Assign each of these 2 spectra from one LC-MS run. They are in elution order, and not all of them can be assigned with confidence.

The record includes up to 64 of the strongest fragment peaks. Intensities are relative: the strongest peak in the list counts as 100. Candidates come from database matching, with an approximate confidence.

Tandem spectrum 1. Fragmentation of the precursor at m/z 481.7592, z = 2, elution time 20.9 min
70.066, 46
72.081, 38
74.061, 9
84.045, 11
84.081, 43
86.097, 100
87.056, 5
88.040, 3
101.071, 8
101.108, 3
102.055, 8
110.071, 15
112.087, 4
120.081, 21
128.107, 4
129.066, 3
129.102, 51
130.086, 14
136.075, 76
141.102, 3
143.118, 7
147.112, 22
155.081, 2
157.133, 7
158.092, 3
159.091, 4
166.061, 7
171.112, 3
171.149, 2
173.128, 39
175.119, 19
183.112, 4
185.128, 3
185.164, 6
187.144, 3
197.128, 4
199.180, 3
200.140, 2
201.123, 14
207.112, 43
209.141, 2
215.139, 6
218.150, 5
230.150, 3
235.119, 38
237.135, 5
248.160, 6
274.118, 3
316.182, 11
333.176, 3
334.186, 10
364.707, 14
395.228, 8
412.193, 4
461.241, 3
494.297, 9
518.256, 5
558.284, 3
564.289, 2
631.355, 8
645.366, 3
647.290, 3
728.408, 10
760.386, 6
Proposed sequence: AYPHVFTK - fairly confident, 90%
Identified fragments: [(70.066, "immonium P"), (72.081, "immonium V"), (74.061, "immonium T"), (84.081, "immonium K-NH3"), (101.108, "immonium K"), (110.071, "immonium H"), (120.081, "immonium F"), (129.102, "y1-H2O"), (130.086, "y1-NH3"), (136.075, "immonium Y"), (147.112, "y1"), (207.112, "a2"), (209.141, "int. HV-CO"), (230.150, "y2-H2O"), (235.119, "int. PH"), (237.135, "int. HV"), (248.160, "y2"), (316.182, "y5++"), (334.186, "int. PHV"), (364.707, "y6++"), (395.228, "y3"), (494.297, "y4"), (631.355, "y5"), (728.408, "y6")]

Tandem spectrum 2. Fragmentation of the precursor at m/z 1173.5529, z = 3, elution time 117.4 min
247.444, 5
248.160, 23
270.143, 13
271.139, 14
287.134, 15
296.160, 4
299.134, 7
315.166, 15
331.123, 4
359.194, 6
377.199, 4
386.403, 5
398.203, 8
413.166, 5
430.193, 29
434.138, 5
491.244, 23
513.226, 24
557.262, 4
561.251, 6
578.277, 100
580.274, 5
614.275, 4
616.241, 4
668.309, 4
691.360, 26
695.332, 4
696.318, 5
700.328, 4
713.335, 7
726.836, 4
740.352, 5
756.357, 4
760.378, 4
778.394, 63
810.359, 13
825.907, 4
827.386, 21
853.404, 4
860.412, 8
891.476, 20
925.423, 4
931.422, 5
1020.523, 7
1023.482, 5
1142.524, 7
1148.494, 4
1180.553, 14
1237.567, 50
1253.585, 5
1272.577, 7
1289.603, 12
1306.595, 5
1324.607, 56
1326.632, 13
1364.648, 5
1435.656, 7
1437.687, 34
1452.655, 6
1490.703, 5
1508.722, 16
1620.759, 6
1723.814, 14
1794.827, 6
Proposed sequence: unassigned

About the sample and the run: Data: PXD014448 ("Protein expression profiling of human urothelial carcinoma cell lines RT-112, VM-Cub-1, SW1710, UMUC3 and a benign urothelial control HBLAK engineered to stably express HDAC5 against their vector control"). The sample was sourced from Homo sapiens. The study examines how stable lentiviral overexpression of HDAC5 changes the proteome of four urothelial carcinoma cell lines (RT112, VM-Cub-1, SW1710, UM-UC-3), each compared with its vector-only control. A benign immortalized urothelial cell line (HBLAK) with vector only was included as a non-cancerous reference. Recorded for this sample: strain: HBLAK; material: cultured cells; genotype: empty vector control; health: benign urothelial; medium: CnT-Prime epithelial culture medium. The sample was digested using trypsin. The instrument was Q Exactive, and the fragmentation method was HCD.